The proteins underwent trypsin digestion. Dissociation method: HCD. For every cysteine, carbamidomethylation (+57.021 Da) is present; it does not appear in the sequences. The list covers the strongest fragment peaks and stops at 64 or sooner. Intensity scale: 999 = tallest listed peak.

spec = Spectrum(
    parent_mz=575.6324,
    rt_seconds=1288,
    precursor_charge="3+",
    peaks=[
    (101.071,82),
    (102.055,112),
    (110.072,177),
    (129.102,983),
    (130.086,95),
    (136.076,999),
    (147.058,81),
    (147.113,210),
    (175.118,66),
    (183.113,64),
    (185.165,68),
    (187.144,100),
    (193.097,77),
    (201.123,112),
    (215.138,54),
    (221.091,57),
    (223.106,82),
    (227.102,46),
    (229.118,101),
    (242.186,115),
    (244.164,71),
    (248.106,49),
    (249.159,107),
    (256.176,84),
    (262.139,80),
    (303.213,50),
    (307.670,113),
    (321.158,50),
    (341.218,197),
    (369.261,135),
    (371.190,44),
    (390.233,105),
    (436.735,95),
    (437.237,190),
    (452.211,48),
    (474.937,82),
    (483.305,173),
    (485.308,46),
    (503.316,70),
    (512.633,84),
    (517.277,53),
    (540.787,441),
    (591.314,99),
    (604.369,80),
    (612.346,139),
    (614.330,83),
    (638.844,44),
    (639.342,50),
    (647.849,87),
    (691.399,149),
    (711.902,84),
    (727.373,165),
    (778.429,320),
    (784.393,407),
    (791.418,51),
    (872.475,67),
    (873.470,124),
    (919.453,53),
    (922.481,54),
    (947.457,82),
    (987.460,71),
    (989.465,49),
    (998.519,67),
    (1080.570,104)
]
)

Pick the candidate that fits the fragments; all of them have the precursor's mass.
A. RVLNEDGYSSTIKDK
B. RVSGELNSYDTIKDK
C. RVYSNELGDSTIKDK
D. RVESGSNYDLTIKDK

(A)
Totals of matched b and y ions: 15 for A, 6 for B, 8 for C and 6 for D.

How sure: very high
Ions assigned: {"136.08": "Imm-Y", "129.10": "y1-H2O+", "784.39": "b7+", "778.43": "y7+", "147.11": "y1+", "483.31": "b4+", "727.37": "b6+", "691.40": "y6+", "612.35": "b5+", "369.26": "b3+", "242.19": "IK internal", "102.06": "Imm-E", "390.23": "y3+", "187.14": "TI-CO internal", "130.09": "y1-NH3+", "256.18": "b2+", "947.46": "b8+", "262.14": "y2+", "604.37": "y5+", "193.10": "GY-CO internal", "503.32": "y4+", "998.52": "y9+", "221.09": "GY internal", "215.14": "TI internal", "485.31": "y4-H2O+"}